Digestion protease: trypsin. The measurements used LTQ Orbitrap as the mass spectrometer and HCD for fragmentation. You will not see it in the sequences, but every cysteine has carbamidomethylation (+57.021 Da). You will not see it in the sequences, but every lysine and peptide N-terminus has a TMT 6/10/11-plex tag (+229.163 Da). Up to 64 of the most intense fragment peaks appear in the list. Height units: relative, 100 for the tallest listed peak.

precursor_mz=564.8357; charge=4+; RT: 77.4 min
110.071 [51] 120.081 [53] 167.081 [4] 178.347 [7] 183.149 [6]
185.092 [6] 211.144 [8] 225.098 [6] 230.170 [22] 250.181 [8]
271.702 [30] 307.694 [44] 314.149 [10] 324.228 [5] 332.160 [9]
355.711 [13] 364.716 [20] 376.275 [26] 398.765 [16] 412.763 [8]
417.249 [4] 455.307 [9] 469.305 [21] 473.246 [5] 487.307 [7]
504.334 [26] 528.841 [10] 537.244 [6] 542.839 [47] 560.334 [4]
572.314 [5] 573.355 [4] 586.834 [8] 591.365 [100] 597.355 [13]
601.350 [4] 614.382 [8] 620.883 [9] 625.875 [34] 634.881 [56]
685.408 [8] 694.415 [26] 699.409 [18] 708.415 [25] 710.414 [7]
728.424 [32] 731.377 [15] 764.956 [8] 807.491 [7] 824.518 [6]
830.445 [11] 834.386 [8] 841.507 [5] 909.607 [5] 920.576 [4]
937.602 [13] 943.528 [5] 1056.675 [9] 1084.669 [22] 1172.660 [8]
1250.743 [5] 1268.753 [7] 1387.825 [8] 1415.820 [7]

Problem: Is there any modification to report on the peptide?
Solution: None to report.

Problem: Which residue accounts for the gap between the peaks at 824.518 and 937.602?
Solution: The distance between the peaks is 113.084, which fits the residue mass of leucine or isoleucine (L/I), 113.084.

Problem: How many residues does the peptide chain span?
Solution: Residue count: 15.

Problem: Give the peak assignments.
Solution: imm H = 110.071; imm F = 120.081; internal PS-H2O = 167.081; internal PI-CO = 183.149; internal PS = 185.092; internal PI = 211.144; internal HS = 225.098; cleaved tag = 230.170; b2^2+ = 250.181; b3^2+ = 307.694; internal FPS-H2O = 314.149; internal PIL = 324.228; internal FPS = 332.160; y4-H2O^2+ = 355.711; y4^2+ = 364.716; y1 = 376.275; b5^2+ = 412.763; b6^2+ = 469.305; y2-NH3 = 487.307; y2 = 504.334; b7^2+ = 542.839; p-H2O^4+ = 560.334; y3-H2O = 573.355; y8^2+ = 586.834; y3 = 591.365; b3-NH3 = 597.355; b3 = 614.382; b9-H2O^2+ = 625.875; b9^2+ = 634.881; b10-H2O^2+ = 699.409; b10^2+ = 708.415; y4-H2O = 710.414; y4 = 728.424; b11^2+ = 764.956; b5-NH3 = 807.491; b5 = 824.518; y5 = 841.507; a6 = 909.607; b6-NH3 = 920.576; b6 = 937.602; a7 = 1056.675; b7 = 1084.669; y8 = 1172.660; b9-H2O = 1250.743; b9 = 1268.753; a10 = 1387.825; b10 = 1415.820

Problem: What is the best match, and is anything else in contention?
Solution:
1. IRDPILFPSFIHSQK | secure, 99%

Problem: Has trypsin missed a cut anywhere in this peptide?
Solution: Missed cleavage count: 1; located after R2.

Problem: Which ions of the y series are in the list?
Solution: y1, y2, y3, y4, y5 and y8.

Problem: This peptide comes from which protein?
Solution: Catalase (CAT, P04040, Homo sapiens), residues 155 to 169.